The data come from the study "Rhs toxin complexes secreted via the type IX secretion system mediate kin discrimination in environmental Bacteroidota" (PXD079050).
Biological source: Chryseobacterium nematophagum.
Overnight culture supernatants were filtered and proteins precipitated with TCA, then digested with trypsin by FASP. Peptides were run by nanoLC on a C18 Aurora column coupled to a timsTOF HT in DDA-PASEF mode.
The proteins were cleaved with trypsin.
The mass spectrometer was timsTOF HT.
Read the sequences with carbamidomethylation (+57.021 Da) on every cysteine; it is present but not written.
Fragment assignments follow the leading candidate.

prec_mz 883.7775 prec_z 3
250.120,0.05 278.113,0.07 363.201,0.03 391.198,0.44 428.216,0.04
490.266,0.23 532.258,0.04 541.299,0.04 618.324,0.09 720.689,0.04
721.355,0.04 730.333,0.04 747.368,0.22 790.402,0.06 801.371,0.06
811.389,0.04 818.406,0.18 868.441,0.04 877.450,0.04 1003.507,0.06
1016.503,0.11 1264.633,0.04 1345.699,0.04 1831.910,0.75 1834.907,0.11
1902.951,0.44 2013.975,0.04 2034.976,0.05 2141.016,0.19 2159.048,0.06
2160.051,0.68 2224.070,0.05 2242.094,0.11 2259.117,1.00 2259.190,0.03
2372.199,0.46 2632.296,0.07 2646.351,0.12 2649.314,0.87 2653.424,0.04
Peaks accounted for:
mz,ion
532.26,y4
1345.70,y11
811.39,y13++ +M(ox)E
1831.91,y15 +PI
1902.95,y16 +A
1016.50,y17++ +E
2160.05,y18 +Q
2259.12,y19 +V
2372.20,y20 +I
278.11,b2 +NY
391.20,b3 +I
490.27,b4 +V
618.32,b5 +Q
747.37,b6 +E
818.41,b7 +A
2013.98,y17-H2O
2242.09,y19-NH3
801.37,b7-NH3
250.12,a2
363.20,a3
2649.31,prec
428.22,internal VQEA
Candidate sequences:
  NYIVQEAPIM(ox)EPELQAKFPEMR (confidence 0.90)
Formula: C118H185N29O36S2
Monoisotopic mass: 2648.2978 Da
Share of listed intensity explained: 84%
Backbone bonds with an ion: 9 of 21
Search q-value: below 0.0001
Measured neutral mass: 2648.311 Da
Order taken from the database: N1-Y2, P8-I9, M10-E11, P12-F18, P19-R22